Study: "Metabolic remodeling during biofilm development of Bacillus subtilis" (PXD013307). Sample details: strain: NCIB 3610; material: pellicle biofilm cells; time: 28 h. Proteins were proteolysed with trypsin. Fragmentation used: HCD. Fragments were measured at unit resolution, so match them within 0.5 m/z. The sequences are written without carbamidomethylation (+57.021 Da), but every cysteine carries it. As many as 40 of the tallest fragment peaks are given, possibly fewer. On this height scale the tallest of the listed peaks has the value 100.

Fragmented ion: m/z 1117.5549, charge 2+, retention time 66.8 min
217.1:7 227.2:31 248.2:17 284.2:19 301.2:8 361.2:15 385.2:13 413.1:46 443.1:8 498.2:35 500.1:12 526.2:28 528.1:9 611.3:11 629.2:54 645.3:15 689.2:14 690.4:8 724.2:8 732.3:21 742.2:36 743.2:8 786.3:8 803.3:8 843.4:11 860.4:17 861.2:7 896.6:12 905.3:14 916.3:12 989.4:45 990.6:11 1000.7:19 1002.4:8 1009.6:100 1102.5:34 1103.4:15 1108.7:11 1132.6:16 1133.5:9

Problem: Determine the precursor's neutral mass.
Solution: First m/z − 1.00728, then × 2: 2233.095 Da.

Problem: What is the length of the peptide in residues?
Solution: Number of residues: 19.

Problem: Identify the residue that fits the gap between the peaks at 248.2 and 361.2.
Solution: The spacing comes out at 113.0. That corresponds to leucine or isoleucine (L/I), residue mass 113.1.

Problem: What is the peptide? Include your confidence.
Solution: TDPEGEIYNLIEQSFHLTK (very high)

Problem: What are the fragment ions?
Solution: b2 = 217.1, y2 = 248.2, y3 = 361.2, b4 = 443.1, y4 = 498.2, b5 = 500.1, b6-18 = 611.3, b6 = 629.2, y5 = 645.3, b7-18 = 724.2, y6 = 732.3, b7 = 742.2, b7 isotope = 743.2, y7-17 = 843.4, y7 = 860.4, y7 isotope = 861.2, y15^2+ = 896.6, b8 = 905.3, y8 = 989.4, y8 isotope = 990.6, y17-18^2+ = 1000.7, b9-17 = 1002.4, y17^2+ = 1009.6, y9 = 1102.5, y9 isotope = 1103.4, prec-18^2+ = 1108.7

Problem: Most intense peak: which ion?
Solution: Ion: y17^2+. m/z: 1009.6. Corresponds to the last 17 residues (PEGEIYNLIEQSFHLTK), charge 2+.

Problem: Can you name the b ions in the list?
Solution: b2, b4, b5, b6, b7 and b8.

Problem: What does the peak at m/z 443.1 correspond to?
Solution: At m/z 443.1: b4, corresponding to the first 4 residues (TDPE), charge 1+.